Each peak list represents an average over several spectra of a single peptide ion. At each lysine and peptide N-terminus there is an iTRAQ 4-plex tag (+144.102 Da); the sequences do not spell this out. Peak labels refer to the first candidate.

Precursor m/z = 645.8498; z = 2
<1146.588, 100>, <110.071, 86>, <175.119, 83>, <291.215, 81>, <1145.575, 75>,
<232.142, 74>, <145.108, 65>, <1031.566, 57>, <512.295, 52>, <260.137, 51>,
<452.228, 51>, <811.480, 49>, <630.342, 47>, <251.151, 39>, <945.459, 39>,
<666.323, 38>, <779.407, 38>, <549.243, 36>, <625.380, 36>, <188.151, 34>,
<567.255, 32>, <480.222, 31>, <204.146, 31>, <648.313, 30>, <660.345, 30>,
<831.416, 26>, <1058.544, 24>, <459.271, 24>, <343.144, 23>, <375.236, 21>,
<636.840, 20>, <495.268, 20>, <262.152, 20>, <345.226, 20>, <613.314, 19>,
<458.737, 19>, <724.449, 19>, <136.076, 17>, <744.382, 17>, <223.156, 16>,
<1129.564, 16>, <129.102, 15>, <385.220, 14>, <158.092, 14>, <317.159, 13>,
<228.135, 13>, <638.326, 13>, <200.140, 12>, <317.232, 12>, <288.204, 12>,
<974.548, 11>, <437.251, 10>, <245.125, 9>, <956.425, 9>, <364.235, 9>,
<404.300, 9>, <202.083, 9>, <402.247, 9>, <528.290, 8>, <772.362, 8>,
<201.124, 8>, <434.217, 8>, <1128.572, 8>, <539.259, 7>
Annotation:
175.119 y1 +R
262.152 y2 +S
375.236 y3 +L
512.295 y4 +H
625.380 y5 +I
724.449 y6 +V
811.480 y7 +S
974.548 y8 +Y
1031.566 y9 +G
260.137 b1 +D
317.159 b2 +G
480.222 b3 +Y
567.255 b4 +S
666.323 b5 +V
779.407 b6 +I
458.737 b7^2 +H
158.092 y1-NH3
245.125 y2-NH3
495.268 y4-NH3
549.243 b4-H2O
648.313 b5-H2O
232.142 a1
452.228 a3
539.259 a4
638.326 a5
636.840 prec-H2O^2
201.124 int LS
223.156 int IH-CO
251.151 int IH
364.235 int IHL
437.251 int SVIH
110.071 imm H
136.076 imm Y
145.108 tag ion
Shortlist:
#1 DGYSVIHLSR [0.99]
PTMs: only the fixed ones | Theoretical neutral mass: 1289.6850 Da | Intensity explained: 59% | Order not fixed by the main ion series: none

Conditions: Material from Plasmodium falciparum was analysed. Peptides were fragmented with HCD.